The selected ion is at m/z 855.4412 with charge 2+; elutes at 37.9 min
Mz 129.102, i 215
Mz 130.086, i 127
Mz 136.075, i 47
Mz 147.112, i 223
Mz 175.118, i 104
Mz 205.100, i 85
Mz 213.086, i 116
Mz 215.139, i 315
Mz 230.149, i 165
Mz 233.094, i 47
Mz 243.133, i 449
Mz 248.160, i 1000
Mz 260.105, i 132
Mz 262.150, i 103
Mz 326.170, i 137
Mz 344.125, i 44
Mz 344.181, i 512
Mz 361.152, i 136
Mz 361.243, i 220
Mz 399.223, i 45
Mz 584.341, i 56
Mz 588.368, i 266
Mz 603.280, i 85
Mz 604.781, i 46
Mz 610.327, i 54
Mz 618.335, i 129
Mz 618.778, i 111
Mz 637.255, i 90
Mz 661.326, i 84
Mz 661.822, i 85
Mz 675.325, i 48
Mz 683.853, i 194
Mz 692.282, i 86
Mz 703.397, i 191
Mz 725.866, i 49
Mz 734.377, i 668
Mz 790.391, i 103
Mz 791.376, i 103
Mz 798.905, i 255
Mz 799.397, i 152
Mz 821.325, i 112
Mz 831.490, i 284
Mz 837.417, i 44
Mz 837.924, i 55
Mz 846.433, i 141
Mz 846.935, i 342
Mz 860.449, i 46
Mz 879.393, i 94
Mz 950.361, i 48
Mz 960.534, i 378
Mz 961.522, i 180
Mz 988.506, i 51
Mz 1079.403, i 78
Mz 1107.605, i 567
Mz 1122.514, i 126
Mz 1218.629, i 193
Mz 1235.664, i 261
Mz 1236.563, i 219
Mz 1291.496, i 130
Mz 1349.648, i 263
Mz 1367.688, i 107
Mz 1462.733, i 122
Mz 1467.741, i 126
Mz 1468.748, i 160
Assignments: 129.102: y1-H2O | 130.086: y1-NH3 | 147.112: y1 | 205.100: internal TM-CO | 215.139: a2 | 230.149: y2-H2O | 233.094: internal TM | 243.133: b2 | 248.160: y2 | 260.105: internal MQ | 326.170: b3-H2O | 344.181: b3 | 361.152: internal TMQ | 361.243: y3 | 588.368: y5 | 603.280: b5 | 618.335: y10 2+ | 618.778: b10 2+ | 675.325: b11 2+ | 683.853: y11 2+ | 703.397: y6 | 725.866: y12-NH3 2+ | 734.377: y12 2+ | 790.391: y13-NH3 2+ | 798.905: y13 2+ | 831.490: y7 | 846.433: prec-H2O 2+ | 846.935: prec-NH3 2+ | 879.393: b7 | 960.534: y8 | 1107.605: y9 | 1122.514: b9 | 1218.629: y10-NH3 | 1235.664: y10 | 1236.563: b10 | 1349.648: b11 | 1462.733: b12 | 1467.741: y12 | 1468.748: y12 iso1
Call: IETMQFEKDNLITK
Posterior probability: 0.99
Alternative assignments: none in contention
PTMs: none; Theoretical neutral mass: 1708.8706 Da; Error: -1.6 ppm; Share of listed intensity explained: 82%; Protein match: A-kinase anchor protein 9 (AKAP9, Q99996); Location: 678-691; Neutral mass: 1708.868 Da

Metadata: Taxonomy: Homo sapiens. Protease used: trypsin. Fragmentation = HCD.